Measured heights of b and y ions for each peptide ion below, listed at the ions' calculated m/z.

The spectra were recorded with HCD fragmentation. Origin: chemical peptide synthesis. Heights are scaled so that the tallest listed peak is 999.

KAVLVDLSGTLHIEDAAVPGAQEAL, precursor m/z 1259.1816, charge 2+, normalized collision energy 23
mz=299.208 int=9 = b3
mz=412.292 int=7 = b4
mz=460.240 int=14 = y4
mz=511.360 int=19 = b5
mz=626.387 int=31 = b6
mz=685.352 int=999 = y7
mz=739.471 int=16 = b7
mz=784.420 int=85 = y8
mz=826.503 int=9 = b8
mz=855.457 int=14 = y9
mz=867.475 int=9 = b17 2+
mz=917.009 int=45 = b18 2+
mz=926.494 int=20 = y10
mz=965.536 int=12 = b19 2+
mz=984.572 int=9 = b10
mz=994.047 int=9 = b20 2+
mz=1029.565 int=29 = b21 2+
mz=1041.521 int=9 = y11
mz=1093.594 int=47 = b22 2+
mz=1097.656 int=15 = b11
mz=1158.116 int=80 = b23 2+
mz=1170.564 int=8 = y12
mz=1193.634 int=107 = b24 2+
mz=1234.715 int=10 = b12
mz=1347.799 int=12 = b13
mz=1833.012 int=9 = b18

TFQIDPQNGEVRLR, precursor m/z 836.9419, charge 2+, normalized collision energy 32
mz=175.119 int=30 = y1
mz=249.123 int=19 = b2
mz=288.203 int=7 = y2
mz=377.182 int=39 = b3
mz=486.273 int=8 = y8 2+
mz=534.799 int=999 = y9 2+
mz=543.373 int=20 = y4
mz=592.313 int=6 = y10 2+
mz=605.293 int=8 = b5
mz=712.884 int=11 = y12 2+
mz=749.886 int=6 = b13 2+
mz=843.480 int=12 = y7
mz=1068.591 int=61 = y9
mz=1183.618 int=8 = y10
mz=1498.765 int=6 = b13

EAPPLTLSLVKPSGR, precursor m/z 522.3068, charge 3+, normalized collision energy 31
mz=175.119 int=12 = y1
mz=201.087 int=69 = b2
mz=208.616 int=55 = y4 2+
mz=272.664 int=55 = y5 2+
mz=298.140 int=7 = b3
mz=319.172 int=19 = y3
mz=322.198 int=8 = y6 2+
mz=378.740 int=13 = y7 2+
mz=416.225 int=467 = y4
mz=422.256 int=48 = y8 2+
mz=478.798 int=74 = y9 2+
mz=529.322 int=245 = y10 2+
mz=544.320 int=160 = y5
mz=585.864 int=164 = y11 2+
mz=634.390 int=999 = y12 2+
mz=643.389 int=101 = y6
mz=682.917 int=633 = y13 2+
mz=718.435 int=10 = y14 2+
mz=756.473 int=48 = y7
mz=843.505 int=97 = y8
mz=956.589 int=41 = y9
mz=1057.636 int=51 = y10
mz=1170.720 int=12 = y11